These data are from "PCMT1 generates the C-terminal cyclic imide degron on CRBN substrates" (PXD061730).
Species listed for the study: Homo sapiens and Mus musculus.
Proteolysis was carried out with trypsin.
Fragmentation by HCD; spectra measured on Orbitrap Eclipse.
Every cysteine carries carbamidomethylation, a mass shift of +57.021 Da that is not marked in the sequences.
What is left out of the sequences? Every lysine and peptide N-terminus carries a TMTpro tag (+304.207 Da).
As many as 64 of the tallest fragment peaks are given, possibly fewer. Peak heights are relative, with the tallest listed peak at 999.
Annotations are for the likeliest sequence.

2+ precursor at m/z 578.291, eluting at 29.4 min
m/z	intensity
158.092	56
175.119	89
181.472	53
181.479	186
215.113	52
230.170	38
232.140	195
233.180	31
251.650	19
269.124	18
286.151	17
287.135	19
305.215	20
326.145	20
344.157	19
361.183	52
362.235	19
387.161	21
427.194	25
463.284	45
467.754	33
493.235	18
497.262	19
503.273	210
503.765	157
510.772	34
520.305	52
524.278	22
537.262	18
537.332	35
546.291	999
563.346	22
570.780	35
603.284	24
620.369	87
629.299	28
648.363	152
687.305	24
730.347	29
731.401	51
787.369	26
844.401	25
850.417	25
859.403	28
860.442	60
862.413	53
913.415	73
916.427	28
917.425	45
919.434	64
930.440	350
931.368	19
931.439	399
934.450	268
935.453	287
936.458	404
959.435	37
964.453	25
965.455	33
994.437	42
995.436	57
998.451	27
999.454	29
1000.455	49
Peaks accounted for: [(158.092, "y1-NH3"), (175.119, "y1"), (215.113, "y2-NH3"), (232.140, "y2"), (305.215, "cleaved tag"), (344.157, "y3-NH3"), (361.183, "y3"), (362.235, "b1"), (463.284, "b2"), (520.305, "b3"), (546.291, "p-CH4SO^2"), (620.369, "a4"), (629.299, "y6-CH4SO"), (648.363, "b4"), (730.347, "y7-CH4SO"), (731.401, "b5-CH4SO"), (860.442, "b6-CH4SO")]
Putative IDs:
1. GTGQM(ox)EGR - probable
Chemical formula: C39[13C]7H79N13[15N]2O17S | Matched intensity: 37% | Bond coverage: 7 of 7 | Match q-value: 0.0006 | Precursor neutral mass: 1154.567 Da | Order taken from the database: none